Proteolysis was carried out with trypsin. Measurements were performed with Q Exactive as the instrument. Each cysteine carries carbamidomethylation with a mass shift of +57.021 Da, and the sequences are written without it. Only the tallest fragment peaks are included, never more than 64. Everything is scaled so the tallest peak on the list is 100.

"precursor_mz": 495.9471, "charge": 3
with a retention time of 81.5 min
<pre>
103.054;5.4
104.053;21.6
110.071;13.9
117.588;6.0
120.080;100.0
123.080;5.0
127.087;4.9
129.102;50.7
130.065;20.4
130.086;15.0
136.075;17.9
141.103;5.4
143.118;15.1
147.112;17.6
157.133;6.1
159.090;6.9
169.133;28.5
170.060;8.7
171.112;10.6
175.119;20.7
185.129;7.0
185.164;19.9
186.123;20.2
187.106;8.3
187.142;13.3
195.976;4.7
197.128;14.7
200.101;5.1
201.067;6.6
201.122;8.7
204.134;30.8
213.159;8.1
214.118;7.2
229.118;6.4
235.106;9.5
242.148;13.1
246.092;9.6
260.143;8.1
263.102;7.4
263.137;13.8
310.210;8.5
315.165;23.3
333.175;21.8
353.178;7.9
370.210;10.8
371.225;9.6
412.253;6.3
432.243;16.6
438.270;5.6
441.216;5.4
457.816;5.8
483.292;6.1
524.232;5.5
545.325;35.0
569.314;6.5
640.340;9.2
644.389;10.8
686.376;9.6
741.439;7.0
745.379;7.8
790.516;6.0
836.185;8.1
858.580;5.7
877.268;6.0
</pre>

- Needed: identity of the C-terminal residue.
  K (lysine).

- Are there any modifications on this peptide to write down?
  Nope.

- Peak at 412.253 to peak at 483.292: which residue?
  A difference of 71.039 is observed; it matches alanine (A), residue mass 71.037.

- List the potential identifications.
  LGIQAFDPVLVEGK
Reliability: very strong
Alternatives: n/a

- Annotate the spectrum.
  120.080 is imm(F), 129.102 is y1-H2O, 130.086 is y1-NH3, 143.118 is a2, 147.112 is y1, 169.133 is internal PV-CO, 171.112 is b2, 185.164 is internal VL-CO, 186.123 is y2-H2O, 187.106 is y2-NH3, 197.128 is internal PV, 200.101 is internal QA, 201.122 is internal VE-CO, 204.134 is y2, 213.159 is internal VL, 229.118 is internal VE, 235.106 is internal FD-CO, 242.148 is internal IQ, 263.102 is internal FD, 310.210 is internal PVL, 315.165 is y3-H2O, 333.175 is y3, 371.225 is y7²⁺, 412.253 is b4, 432.243 is y4, 483.292 is b5, 545.325 is y5, 644.389 is y6, 741.439 is y7, 745.379 is b7